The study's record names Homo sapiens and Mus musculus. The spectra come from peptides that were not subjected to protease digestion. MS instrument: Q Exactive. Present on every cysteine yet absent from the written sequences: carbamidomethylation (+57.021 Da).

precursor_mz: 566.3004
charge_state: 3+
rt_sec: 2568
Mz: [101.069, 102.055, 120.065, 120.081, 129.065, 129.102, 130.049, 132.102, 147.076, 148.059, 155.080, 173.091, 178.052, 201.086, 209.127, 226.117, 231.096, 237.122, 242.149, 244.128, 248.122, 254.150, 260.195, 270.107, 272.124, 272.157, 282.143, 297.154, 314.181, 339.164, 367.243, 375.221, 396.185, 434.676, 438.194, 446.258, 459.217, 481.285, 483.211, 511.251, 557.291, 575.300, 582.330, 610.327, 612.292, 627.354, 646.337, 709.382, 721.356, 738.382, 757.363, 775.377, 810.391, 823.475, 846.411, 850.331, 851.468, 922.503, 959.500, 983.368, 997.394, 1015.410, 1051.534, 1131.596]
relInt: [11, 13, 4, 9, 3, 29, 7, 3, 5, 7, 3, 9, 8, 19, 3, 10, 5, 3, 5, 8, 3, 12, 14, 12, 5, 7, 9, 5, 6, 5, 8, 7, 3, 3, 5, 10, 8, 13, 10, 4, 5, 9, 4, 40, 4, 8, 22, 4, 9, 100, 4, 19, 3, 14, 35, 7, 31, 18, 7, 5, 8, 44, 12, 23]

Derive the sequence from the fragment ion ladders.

In neutral form, the 3+ precursor at m/z 566.3004 has a mass of 1695.879 Da.

y ions: C-terminus first, starting mass water plus a proton (19.018):
y1 132.102: +113.084 = L/I
y2 260.195: +128.093 = K
y3 375.221: +115.026 = D
y4 446.258: +71.037 = A
y5 575.300: +129.042 = E
y6 646.337: +71.037 = A
y7 775.377: +129.040 = E
y8 846.411: +71.034 = A
y9 959.500: +113.089 = L/I
From the last y ion up to MH+: 737.39 = a gap that this step does not resolve

b series, N-terminal residue first, counted from a proton (1.007):
b? 367.243: +366.236 = a gap that this step does not resolve
b? 481.285: +114.042 = N
b? 610.327: +129.042 = E
b? 738.382: +128.055 = Q
b? 851.468: +113.086 = L/I
b? 922.503: +71.035 = A

Partial sequence: <gap 366.236>NEQLAEAEADKL. L is written for L/I.

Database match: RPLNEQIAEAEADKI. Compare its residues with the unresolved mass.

366.236 Da is RPL, whose residues add up to 366.238.
Its calculated mass is 1695.879 Da, and the precursor gives 1695.879.

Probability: 99%
Marked peaks: y1 (132.102), y2 (260.195), y3 (375.221), y4 (446.258), y5 (575.300), y6 (646.337), y7 (775.377), y8 (846.411), y9 (959.500), b3 (367.243), b4 (481.285), b5 (610.327), b6 (738.382), b7 (851.468), b8 (922.503), y5-H2O (557.291), y7-H2O (757.363), b5-NH3^2 (297.154), b6-NH3 (721.356), a5 (582.330), a7 (823.475), int. AE-CO (173.091), int. AE (201.086), int. QI (242.149), int. DK (244.128), int. AEA (272.124), immonium Q (101.069), immonium E (102.055)